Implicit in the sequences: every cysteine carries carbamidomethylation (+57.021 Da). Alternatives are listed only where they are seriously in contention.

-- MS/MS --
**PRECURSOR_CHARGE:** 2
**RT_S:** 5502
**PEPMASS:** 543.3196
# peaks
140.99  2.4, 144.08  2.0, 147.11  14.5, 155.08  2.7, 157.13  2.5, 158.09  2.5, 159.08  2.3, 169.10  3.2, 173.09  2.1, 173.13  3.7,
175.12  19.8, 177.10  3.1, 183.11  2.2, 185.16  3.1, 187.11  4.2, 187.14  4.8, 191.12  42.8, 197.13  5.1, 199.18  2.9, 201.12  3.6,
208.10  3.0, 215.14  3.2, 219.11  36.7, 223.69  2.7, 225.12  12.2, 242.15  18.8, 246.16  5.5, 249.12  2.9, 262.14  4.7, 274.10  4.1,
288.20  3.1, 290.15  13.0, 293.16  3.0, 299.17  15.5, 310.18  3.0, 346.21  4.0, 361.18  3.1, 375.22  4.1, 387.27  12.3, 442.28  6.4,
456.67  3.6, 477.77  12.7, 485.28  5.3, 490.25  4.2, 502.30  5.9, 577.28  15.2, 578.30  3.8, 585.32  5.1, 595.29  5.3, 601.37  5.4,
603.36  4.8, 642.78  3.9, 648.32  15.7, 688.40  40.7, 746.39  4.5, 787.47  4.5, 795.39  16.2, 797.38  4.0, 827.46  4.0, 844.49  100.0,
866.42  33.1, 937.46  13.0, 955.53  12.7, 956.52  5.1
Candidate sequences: {"LQGVSVDLVR": "99%"}
PTMs: none; Elemental formula: C47H84N14O15; Backbone bonds with an ion: 7 of 9; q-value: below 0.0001; Neutral mass: 1084.625 Da; Order not fixed by the main ion series: L1-Q2, L8-V9
Ion assignments: 158.09 = y1-NH3, 169.10 = VS-H2O internal, 175.12 = y1, 187.11 = VS internal, 225.12 = b2-NH3, 242.15 = b2, 299.17 = b3, 387.27 = y3, 477.77 = y9-H2O(2+), 502.30 = y4, 601.37 = y5, 688.40 = y6, 787.47 = y7, 827.46 = y8-NH3, 844.49 = y8

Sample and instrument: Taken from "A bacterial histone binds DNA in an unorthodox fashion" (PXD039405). Recorded for this sample: organism: Bdellovibrio bacteriovorus; material: cells; extract: whole cell extract; method: Q Exactive, HCD, 120 min gradient. Protease for the digest: trypsin. Fragmentation method: HCD.